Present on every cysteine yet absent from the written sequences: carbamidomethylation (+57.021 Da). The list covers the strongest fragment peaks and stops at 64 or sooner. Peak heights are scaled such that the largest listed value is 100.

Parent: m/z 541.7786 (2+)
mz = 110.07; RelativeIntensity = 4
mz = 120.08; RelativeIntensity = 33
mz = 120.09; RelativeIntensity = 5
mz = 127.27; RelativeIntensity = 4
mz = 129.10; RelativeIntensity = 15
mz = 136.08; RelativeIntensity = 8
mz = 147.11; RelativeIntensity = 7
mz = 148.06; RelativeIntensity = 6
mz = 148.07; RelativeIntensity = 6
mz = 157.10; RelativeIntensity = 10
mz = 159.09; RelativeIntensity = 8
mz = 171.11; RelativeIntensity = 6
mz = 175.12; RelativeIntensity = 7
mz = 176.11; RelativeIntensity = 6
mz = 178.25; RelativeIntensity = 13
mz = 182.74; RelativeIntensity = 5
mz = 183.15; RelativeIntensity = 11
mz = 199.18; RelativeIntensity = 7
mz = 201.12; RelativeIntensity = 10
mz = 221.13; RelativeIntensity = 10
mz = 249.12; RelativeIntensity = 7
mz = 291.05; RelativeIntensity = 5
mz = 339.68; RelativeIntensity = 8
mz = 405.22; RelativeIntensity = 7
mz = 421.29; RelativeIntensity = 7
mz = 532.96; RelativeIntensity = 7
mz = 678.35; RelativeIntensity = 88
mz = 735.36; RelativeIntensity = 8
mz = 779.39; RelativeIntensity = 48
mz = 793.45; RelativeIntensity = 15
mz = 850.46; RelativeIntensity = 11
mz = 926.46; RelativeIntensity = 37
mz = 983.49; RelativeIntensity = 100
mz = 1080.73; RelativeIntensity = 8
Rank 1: no confident match
Neutral mass: 1081.543 Da

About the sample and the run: Sampled organism(s): Caenorhabditis elegans. Sample conditions: material: whole body; genotype: wild type; treatment: Pseudomonas lurida MYb11; time: 12 h post L4 (young adult); medium: peptone-free medium plates. Digested with trypsin. MS instrument: Orbitrap Fusion Lumos | fragmentation: HCD.